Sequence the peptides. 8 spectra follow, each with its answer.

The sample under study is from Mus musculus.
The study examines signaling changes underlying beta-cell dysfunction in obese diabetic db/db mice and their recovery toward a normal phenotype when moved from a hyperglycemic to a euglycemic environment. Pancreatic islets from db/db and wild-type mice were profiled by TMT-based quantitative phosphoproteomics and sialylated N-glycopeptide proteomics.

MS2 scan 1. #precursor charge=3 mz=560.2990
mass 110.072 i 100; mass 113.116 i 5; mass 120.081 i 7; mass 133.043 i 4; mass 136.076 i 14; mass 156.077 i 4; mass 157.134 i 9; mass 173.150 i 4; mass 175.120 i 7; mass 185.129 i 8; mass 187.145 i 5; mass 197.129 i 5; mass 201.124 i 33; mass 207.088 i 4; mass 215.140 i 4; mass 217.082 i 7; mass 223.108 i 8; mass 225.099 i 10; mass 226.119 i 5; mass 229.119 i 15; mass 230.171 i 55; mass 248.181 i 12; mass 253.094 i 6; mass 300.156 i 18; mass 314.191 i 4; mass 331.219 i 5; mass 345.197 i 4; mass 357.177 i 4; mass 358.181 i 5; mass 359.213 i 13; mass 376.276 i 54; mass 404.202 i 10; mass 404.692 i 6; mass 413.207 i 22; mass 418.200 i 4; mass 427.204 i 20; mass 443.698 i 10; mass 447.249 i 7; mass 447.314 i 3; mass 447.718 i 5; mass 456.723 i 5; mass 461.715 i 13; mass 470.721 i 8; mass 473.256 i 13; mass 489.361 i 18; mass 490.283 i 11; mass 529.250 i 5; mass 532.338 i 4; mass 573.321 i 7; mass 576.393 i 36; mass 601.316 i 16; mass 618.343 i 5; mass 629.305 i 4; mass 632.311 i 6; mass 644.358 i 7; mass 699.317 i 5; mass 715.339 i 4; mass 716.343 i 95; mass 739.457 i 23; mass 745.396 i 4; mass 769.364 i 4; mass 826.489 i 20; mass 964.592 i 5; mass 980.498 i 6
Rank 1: [+229.1629]-ENQN[+0.9840]HSYSLK[+229.1629]
Estimated confidence: 98%
Monoisotopic mass: 1677.8728 Da
Precursor mass error: +1.4 ppm
Intensity explained: 68%
Species: Mus musculus
Order taken from the database: none
Fragment matches: y1 (376.276), y2 (489.361), y3 (576.393), y4 (739.457), y5 (826.489), b1 (359.213), b2 (473.256), b3 (601.316), b4 (716.343), b5 2+ (427.204), b6 2+ (470.721), b4-NH3 (699.317), b5-H2O 2+ (418.200), b6-H2O 2+ (461.715), a1 (331.219), a3 (573.321), int(SL) (201.124), int(HS-H2O) (207.088), int(HS) (225.099), int(N[+0.9840]H) (253.094), imm H (110.072), imm Y (136.076), cleaved tag (230.171)

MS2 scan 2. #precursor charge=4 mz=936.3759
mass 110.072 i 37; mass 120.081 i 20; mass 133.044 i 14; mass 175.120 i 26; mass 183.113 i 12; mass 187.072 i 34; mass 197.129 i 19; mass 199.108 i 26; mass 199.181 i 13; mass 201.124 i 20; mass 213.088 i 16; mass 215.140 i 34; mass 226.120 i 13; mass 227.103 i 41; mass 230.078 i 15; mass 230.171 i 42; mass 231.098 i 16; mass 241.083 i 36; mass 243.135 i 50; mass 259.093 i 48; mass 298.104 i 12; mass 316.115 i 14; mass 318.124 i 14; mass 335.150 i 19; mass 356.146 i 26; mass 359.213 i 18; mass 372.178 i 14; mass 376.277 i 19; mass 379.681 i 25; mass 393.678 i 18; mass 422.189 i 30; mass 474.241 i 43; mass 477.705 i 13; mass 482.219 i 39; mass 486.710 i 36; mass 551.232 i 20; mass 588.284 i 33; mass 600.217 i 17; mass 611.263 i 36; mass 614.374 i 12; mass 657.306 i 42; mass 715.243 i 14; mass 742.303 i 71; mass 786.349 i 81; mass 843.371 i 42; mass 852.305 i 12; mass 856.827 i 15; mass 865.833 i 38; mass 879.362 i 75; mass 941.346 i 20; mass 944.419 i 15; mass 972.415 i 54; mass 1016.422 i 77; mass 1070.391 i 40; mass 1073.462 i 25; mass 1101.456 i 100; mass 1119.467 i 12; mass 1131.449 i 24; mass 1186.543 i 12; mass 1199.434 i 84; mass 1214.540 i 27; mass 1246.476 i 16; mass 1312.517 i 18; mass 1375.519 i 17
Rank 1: [+229.1629]-EDNS[+79.9663]EGEEILEEVGGDPEEEDDHHMEFC[+57.0215]R with an M+1 precursor
Estimated confidence: 99%
Monoisotopic mass: 3740.4607 Da
Intensity explained: 83%
Species: Mus musculus
Order taken from the database: S4-G6, L10-D16, P17-E19
Fragment matches: y1 (175.120), y2 (335.150), y3 (482.219), y4 (611.263), y5 (742.303), y6 (879.362), y7 (1016.422), y8 (1131.449), y9 (1246.476), y10 (1375.519), y13 2+ (865.833), b1 (359.213), b2 (474.241), b3 (588.284), b6 (941.346), b7 (1070.391), b8 (1199.434), b9 (1312.517), y2-NH3 (318.124), y13-H2O 2+ (856.827), b4-H3PO4 (657.306), b5-H3PO4 (786.349), b6-H3PO4 (843.371), b7-H3PO4 (972.415), b8-H3PO4 (1101.456), b9-H3PO4 (1214.540), int(EG) (187.072), int(PE-CO) (199.108), int(DP) (213.088), int(EI-CO) (215.140), int(PE) (227.103), int(DN) (230.078), int(EE-CO) (231.098), int(EE-H2O) (241.083), int(EI) (243.135), int(EE) (259.093), int(EGE-H2O) (298.104), int(EGE) (316.115), int(PEE) (356.146), int(EEI) (372.178), int(PEEED) (600.217), int(PEEEDD) (715.243), imm H (110.072), imm F (120.081), imm C(cam) (133.044), cleaved tag (230.171)

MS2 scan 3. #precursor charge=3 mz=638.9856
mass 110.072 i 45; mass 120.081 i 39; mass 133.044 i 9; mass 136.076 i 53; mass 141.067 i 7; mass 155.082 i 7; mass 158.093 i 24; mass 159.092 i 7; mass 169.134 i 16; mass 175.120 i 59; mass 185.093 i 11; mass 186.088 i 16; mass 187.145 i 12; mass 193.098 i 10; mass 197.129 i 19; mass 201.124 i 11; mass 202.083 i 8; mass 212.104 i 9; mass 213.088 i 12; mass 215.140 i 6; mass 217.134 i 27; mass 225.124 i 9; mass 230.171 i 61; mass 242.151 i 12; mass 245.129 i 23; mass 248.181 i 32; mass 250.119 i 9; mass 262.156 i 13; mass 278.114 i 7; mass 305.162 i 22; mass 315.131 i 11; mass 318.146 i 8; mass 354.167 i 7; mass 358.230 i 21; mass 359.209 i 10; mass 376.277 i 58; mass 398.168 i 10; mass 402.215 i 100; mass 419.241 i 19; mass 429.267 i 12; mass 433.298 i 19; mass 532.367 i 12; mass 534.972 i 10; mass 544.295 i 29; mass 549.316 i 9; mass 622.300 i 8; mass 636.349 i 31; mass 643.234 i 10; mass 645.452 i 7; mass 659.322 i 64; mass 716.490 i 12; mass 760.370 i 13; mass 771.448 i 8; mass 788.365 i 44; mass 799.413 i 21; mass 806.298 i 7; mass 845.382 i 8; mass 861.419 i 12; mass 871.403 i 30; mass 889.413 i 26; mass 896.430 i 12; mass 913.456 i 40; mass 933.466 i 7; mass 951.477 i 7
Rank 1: [+229.1629]-QADN[+0.9840]ETINYSNFLR
Estimated confidence: 99%
Monoisotopic mass: 1913.9322 Da
Precursor mass error: +1.4 ppm
Intensity explained: 46%
Species: Mus musculus
Order taken from the database: N11-L13
Fragment matches: y1 (175.120), y4 (549.316), y5 (636.349), y6 (799.413), y7 (913.456), b1 (358.230), b2 (429.267), b3 (544.295), b4 (659.322), b5 (788.365), b6 (889.413), y1-NH3 (158.093), y7-NH3 (896.430), b6-H2O (871.403), a5 (760.370), a6 (861.419), imm F (120.081), imm Y (136.076), cleaved tag (230.171)

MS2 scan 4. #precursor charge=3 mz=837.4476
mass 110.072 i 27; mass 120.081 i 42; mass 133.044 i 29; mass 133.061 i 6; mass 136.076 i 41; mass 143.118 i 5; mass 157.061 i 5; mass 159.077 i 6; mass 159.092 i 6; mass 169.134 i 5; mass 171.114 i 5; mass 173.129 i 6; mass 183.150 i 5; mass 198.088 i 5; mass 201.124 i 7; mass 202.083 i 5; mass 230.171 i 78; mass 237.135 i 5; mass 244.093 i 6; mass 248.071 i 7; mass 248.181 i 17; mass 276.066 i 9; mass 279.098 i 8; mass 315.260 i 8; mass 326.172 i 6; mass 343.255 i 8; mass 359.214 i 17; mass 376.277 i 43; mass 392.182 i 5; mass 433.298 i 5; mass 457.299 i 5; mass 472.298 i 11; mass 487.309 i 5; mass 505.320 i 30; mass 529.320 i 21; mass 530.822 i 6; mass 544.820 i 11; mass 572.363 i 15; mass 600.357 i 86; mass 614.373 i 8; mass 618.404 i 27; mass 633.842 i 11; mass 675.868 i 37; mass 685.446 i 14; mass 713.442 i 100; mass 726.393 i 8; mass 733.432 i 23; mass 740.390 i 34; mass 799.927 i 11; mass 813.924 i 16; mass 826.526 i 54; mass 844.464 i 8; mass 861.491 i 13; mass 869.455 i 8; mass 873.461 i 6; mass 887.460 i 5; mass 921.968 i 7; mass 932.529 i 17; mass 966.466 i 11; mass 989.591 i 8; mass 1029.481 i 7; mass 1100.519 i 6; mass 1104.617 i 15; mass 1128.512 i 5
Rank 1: [+229.1629]-ELGAIIYN[+0.9840]C[+57.0215]SNLAQDLEK[+229.1629]
Estimated confidence: 95%
Runners-up: [+229.1629]-ELGAIIYNC[+57.0215]SN[+0.9840]LAQDLEK[+229.1629] [5%]
Monoisotopic mass: 2509.3140 Da
Precursor mass error: +2.8 ppm
Intensity explained: 65%
Species: Mus musculus
Order taken from the database: C9-L12
Fragment matches for the first candidate: y1 (376.277), y2 (505.320), y3 (618.404), y4 (733.432), y5 (861.491), y6 (932.529), b1 (359.214), b2 (472.298), b3 (529.320), b4 (600.357), b5 (713.442), b6 (826.526), b7 (989.591), b8 (1104.617), y2-H2O (487.309), y5-NH3 (844.464), a4 (572.363), a5 (685.446), int(LG-CO) (143.118), int(LG) (171.114), int(SN) (202.083), int(QD) (244.093), int(C[+57.0215]S) (248.071), int(N[+0.9840]C[+57.0215]) (276.066), int(YN[+0.9840]) (279.098), int(IYN[+0.9840]) (392.182), imm C(cam) (133.044), imm Y (136.076), cleaved tag (230.171)

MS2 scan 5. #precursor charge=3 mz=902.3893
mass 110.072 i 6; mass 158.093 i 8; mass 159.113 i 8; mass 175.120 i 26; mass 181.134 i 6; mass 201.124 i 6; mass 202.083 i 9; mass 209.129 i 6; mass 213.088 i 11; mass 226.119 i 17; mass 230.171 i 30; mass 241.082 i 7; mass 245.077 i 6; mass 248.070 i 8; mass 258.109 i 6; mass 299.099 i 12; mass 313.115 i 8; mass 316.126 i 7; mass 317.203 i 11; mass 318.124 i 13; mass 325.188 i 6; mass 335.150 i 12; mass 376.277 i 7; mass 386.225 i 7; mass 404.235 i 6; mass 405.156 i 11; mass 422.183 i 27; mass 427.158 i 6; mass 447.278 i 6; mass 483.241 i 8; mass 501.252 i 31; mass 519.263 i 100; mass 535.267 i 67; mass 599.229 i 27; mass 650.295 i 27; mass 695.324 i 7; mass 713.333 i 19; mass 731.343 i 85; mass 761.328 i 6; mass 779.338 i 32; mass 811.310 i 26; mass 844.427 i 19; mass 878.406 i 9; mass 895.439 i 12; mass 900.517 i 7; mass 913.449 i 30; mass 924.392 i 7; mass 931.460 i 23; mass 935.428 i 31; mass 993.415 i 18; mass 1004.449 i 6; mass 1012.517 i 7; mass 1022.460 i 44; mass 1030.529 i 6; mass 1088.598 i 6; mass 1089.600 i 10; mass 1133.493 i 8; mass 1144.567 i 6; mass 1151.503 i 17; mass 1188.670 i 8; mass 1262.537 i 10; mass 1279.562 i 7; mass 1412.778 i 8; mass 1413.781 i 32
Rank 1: [+229.1629]-SSDPDLSVNS[+79.9663]DQESGVEDLSC[+57.0215]R
Estimated confidence: 99%
Monoisotopic mass: 2704.1374 Da
Precursor mass error: +3.2 ppm
Intensity explained: 73%
Species: Mus musculus
Order taken from the database: P4-D5, S10-D11
Fragment matches: y1 (175.120), y2 (335.150), y3 (422.183), y4 (535.267), y5 (650.295), y6 (779.338), y7 (878.406), y8 (935.428), y9 (1022.460), y10 (1151.503), y11 (1279.562), b1 (317.203), b2 (404.235), b3 (519.263), b5 (731.343), b6 (844.427), b7 (931.460), b8 (1030.529), b9 (1144.567), y1-NH3 (158.093), y2-NH3 (318.124), y3-NH3 (405.156), y6-H2O (761.328), y9-H2O (1004.449), y10-H2O (1133.493), y11-NH3 (1262.537), b2-H2O (386.225), b3-H2O (501.252), b5-H2O (713.333), b7-H2O (913.449), b8-H2O (1012.517), int(LS) (201.124), int(DP) (213.088), int(ED) (245.077), int(SC[+57.0215]) (248.070), int(QE) (258.109), cleaved tag (230.171)

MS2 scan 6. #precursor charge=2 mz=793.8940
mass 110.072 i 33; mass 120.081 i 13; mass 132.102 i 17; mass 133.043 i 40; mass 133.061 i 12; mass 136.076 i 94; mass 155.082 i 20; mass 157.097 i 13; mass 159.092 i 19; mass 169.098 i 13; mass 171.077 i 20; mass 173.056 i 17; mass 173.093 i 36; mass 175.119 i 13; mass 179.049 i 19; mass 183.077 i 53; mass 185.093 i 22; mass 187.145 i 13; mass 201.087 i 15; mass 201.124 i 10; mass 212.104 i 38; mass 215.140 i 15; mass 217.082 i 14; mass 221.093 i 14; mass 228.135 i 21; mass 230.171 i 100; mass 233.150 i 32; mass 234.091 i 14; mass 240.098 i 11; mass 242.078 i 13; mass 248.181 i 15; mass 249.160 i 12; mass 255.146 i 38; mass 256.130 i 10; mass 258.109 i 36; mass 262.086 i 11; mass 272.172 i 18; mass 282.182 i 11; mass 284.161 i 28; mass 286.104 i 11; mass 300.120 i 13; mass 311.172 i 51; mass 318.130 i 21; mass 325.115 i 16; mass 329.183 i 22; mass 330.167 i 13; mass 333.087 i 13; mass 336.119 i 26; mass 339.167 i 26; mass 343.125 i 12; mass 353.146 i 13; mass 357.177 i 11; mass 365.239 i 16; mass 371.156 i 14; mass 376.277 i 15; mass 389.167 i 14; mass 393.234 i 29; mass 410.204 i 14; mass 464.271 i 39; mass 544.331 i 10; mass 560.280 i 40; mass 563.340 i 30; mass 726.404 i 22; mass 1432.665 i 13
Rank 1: [+229.1629]-YAVYWN[+0.9840]SSNPR
Estimated confidence: 99%
Monoisotopic mass: 1585.7728 Da
Precursor mass error: +0.4 ppm
Intensity explained: 32%
Species: Mus musculus
Order taken from the database: W5-N6, S7-N9
Fragment matches: y1 (175.119), y2 (272.172), y5 (560.280), b1 (393.234), b2 (464.271), b3 (563.340), b4 (726.404), y2-NH3 (255.146), a1 (365.239), imm Y (136.076), imm W (159.092), cleaved tag (230.171)

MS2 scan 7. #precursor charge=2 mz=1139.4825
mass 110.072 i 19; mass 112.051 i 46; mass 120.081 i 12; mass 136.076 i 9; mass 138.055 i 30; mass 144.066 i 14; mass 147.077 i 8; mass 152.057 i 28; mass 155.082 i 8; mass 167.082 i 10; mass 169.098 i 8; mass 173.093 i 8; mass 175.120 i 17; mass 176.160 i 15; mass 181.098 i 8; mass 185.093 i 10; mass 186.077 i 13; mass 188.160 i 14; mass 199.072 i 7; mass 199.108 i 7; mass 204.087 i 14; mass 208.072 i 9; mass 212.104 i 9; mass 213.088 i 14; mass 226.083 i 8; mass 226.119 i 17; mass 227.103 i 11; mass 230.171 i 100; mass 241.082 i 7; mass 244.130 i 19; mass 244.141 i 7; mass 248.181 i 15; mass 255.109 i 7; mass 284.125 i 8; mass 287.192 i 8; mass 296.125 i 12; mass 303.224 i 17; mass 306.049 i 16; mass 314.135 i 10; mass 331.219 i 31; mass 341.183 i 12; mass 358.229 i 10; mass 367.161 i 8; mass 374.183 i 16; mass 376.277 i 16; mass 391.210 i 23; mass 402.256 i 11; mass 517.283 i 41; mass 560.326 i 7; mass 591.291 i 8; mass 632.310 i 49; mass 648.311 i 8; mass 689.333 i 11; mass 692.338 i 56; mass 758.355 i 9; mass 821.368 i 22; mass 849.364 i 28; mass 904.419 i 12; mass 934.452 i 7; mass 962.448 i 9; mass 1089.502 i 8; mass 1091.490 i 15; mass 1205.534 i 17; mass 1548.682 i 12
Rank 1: [+229.1629]-TADDGC[+57.0215]LENAPDTAEFS[+79.9663]R
Estimated confidence: 99%
Monoisotopic mass: 2276.9460 Da
Precursor mass error: +2.0 ppm
Intensity explained: 52%
Species: Mus musculus
Order taken from the database: A10-S17
Fragment matches: y1 (175.120), b1 (331.219), b2 (402.256), b3 (517.283), b4 (632.310), b5 (689.333), b6 (849.364), b7 (962.448), b8 (1091.490), b9 (1205.534), y2-H3PO4 (244.141), y3-H3PO4 (391.210), y5-H3PO4 (591.291), y6-H3PO4 (692.338), y8-H3PO4 (904.419), y10-H3PO4 (1089.502), y14-H3PO4 (1548.682), a1 (303.224), a6 (821.368), a7 (934.452), int(APD) (284.125), int(PDT-H2O) (296.125), int(PDT) (314.135), imm F (120.081), cleaved tag (230.171)

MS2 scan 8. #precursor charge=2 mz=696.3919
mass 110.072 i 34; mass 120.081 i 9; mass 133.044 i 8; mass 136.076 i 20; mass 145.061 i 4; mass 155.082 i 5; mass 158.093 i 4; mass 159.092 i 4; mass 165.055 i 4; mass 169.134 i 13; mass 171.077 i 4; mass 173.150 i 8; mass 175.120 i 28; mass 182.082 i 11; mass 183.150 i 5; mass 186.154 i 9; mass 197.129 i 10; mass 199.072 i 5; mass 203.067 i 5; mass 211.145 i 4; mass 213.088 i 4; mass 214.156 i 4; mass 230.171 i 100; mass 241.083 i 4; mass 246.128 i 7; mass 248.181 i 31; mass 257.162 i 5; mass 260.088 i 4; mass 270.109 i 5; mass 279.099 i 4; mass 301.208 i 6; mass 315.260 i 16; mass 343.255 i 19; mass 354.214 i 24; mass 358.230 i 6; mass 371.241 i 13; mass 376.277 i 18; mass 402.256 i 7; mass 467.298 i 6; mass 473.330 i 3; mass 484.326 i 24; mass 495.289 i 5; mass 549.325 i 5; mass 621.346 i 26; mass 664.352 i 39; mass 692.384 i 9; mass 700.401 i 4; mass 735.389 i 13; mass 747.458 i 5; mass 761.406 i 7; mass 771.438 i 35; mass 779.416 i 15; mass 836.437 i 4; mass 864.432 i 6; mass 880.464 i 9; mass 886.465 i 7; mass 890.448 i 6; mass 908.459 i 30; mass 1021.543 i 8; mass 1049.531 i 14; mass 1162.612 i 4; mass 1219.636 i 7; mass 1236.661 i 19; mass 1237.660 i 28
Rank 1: [+229.1629]-IYN[+0.9840]ASELPVR
Estimated confidence: 99%
Monoisotopic mass: 1390.7659 Da
Precursor mass error: +2.4 ppm
Intensity explained: 53%
Species: Mus musculus
Order taken from the database: P8-V9
Fragment matches: y1 (175.120), y3 (371.241), y4 (484.326), y6 (700.401), y7 (771.438), y8 (886.465), y9 (1049.531), b1 (343.255), b3 (621.346), b4 (692.384), b5 (779.416), b6 (908.459), b7 (1021.543), y1-NH3 (158.093), y2-NH3 (257.162), y3-NH3 (354.214), y4-NH3 (467.298), b5-H2O (761.406), b6-H2O (890.448), a1 (315.260), a6 (880.464), imm Y (136.076), cleaved tag (230.171)